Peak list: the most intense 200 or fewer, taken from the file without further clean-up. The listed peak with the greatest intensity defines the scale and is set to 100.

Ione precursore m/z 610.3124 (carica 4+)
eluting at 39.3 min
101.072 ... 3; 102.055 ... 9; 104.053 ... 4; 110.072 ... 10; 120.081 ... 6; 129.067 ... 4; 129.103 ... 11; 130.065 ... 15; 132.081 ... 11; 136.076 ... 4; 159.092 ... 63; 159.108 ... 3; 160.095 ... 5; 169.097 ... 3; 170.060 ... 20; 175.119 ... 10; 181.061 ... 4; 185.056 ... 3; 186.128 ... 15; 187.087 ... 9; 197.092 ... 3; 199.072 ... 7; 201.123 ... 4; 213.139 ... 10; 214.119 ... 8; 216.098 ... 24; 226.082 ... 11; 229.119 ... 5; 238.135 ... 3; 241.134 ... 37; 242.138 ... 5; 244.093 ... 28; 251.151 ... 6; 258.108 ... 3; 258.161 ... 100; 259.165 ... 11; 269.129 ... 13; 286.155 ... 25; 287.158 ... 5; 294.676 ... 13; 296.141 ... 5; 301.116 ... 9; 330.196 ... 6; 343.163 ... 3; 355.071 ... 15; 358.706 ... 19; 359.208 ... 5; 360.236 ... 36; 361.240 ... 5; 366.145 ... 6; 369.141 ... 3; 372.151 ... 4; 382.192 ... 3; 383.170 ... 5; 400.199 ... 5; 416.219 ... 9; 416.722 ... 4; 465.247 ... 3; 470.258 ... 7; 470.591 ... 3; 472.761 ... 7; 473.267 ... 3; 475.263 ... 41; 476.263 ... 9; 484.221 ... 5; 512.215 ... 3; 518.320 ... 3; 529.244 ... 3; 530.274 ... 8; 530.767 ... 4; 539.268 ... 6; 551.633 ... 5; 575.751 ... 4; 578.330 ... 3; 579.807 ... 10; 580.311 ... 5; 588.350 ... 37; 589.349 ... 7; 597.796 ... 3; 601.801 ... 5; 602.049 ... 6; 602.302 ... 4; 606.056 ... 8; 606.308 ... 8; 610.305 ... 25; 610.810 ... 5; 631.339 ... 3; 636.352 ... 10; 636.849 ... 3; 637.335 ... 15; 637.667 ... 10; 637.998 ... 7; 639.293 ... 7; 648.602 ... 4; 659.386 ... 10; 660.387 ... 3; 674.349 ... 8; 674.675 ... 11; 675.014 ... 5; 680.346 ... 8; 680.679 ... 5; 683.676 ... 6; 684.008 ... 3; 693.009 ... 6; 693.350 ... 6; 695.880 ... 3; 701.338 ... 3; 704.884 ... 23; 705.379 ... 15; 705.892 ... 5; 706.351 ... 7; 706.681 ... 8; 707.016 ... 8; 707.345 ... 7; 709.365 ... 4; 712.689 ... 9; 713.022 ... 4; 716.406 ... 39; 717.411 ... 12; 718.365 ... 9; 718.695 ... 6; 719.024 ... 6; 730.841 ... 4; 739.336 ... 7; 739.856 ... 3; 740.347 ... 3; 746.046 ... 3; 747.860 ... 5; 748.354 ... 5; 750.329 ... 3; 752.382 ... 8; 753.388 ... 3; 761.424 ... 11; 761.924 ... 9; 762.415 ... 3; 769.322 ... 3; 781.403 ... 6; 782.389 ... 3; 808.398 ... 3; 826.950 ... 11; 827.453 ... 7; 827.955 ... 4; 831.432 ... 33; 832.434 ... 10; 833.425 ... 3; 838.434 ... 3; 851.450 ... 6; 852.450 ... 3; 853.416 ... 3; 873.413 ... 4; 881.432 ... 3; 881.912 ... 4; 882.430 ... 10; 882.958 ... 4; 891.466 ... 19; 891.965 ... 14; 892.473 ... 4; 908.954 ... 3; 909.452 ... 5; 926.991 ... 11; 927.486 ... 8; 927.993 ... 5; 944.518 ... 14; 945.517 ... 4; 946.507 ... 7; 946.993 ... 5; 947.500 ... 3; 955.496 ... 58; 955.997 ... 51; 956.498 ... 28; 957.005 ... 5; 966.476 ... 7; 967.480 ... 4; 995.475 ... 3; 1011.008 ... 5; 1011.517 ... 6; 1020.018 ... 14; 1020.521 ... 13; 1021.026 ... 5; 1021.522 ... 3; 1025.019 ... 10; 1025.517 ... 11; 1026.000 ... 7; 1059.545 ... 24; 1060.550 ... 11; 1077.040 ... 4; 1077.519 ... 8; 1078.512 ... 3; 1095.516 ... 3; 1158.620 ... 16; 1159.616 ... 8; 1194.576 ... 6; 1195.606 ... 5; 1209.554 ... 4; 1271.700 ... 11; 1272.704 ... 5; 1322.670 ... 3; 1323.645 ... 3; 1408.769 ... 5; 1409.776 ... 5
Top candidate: WVNEGAEMLHLVDLDGALDGKR
Estimated confidence: very strong, 99%
Calculated mass: 2437.2060 Da | Precursor mass error: +5.9 ppm | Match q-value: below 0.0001 | Protein match: 1-(5-phosphoribosyl)-5-[(5-phosphoribosylamino)methylideneamino] imidazole-4-carboxamide isomerase (hisA, P62357) | Organism: Methanococcus maripaludis | Precursor neutral mass: 2437.220 Da
Peak identities: 101.07: internal-GA-CO, 102.06: E immonium, 104.05: M immonium, 110.07: H immonium, 129.07: internal-GA, 159.09: y4 3+, 175.12: y1, 201.12: internal-DL-CO, 214.12: internal-VN, 216.10: internal-NE-CO, 226.08: internal-NE-H2O, 229.12: internal-DL, 238.14: y4 2+, 244.09: internal-NE, 251.15: internal-LH, 258.11: internal-EGA, 258.16: a2, 259.17: a2 isotope, 286.16: b2, 287.16: b2 isotope, 294.68: y5 2+, 301.12: internal-NEG, 330.20: y6 2+, 343.16: internal-VNE, 358.71: y7 2+, 359.21: y7 2+ isotope, 360.24: y3, 361.24: y3 isotope, 372.15: internal-NEGA, 382.19: b3-H2O, 383.17: b3-NH3, 400.20: b3, 416.22: y8 2+, 416.72: y8 2+ isotope, 465.25: internal-HLVD, 470.26: y13 3+, 470.59: y13 3+ isotope, 472.76: y9 2+, 473.27: y9 2+ isotope, 475.26: y4, 476.26: y4 isotope, 512.22: b4-NH3, 529.24: b4, 530.27: y10 2+, 551.63: y15 3+, 575.75: b10-NH3 2+, 579.81: y11 2+, 580.31: y11 2+ isotope, 588.35: y5, 589.35: y5 isotope, 606.06: precursor-NH3 4+, 606.31: precursor-NH3 4+ isotope, 610.31: precursor 4+, 636.35: y12 2+, 636.85: y12 2+ isotope, 637.34: y18 3+, 637.67: y18 3+ isotope, 638.00: y18 3+ 2nd isotope, 639.29: b6-H2O, 659.39: y6, 660.39: y6 isotope, 680.35: y19 3+, 680.68: y19 3+ isotope, 695.88: y13-H2O 2+, 704.88: y13 2+, 705.38: y13 2+ isotope, 716.41: y7, 717.41: y7 isotope, 718.37: y20 3+, 718.70: y20 3+ isotope, 719.02: y20 3+ 2nd isotope, 739.34: b13-NH3 2+, 747.86: b13 2+, 761.42: y14 2+, 761.92: y14 2+ isotope, 769.32: b7-NH3, 826.95: y15 2+, 827.45: y15 2+ isotope, 827.96: y15 2+ 2nd isotope, 831.43: y8, 832.43: y8 isotope, 881.91: b16-NH3 2+, 882.96: y16-NH3 2+, 891.47: y16 2+, 891.97: y16 2+ isotope, 892.47: y16 2+ 2nd isotope, 926.99: y17 2+, 927.49: y17 2+ isotope, 927.99: y17 2+ 2nd isotope, 944.52: y9, 945.52: y9 isotope, 946.99: y18-NH3 2+, 947.50: y18-NH3 2+ isotope, 955.50: y18 2+, 956.00: y18 2+ isotope, 956.50: y18 2+ 2nd isotope, 957.01: y18 2+ 3rd isotope, 1011.01: y19-H2O 2+, 1011.52: y19-H2O 2+ isotope, 1020.02: y19 2+, 1020.52: y19 2+ isotope, 1021.03: y19 2+ 2nd isotope, 1021.52: y19 2+ 3rd isotope, 1059.55: y10, 1060.55: y10 isotope, 1077.04: y20 2+, 1158.62: y11, 1159.62: y11 isotope, 1271.70: y12, 1272.70: y12 isotope, 1408.77: y13, 1409.78: y13 isotope

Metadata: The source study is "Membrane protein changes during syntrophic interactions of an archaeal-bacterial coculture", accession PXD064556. Species in the dataset: Nitratidesulfovibrio vulgaris str. Hildenborough and Methanococcus maripaludis S2. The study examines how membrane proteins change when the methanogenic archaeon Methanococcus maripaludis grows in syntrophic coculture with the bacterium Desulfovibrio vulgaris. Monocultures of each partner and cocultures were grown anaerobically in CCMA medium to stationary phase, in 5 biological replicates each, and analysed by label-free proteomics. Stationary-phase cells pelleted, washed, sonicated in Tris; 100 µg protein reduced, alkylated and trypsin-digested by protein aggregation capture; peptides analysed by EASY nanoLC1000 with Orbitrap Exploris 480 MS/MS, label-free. Protease for the digest: trypsin. MS2 spectra: HCD, acquired on Orbitrap Exploris 480.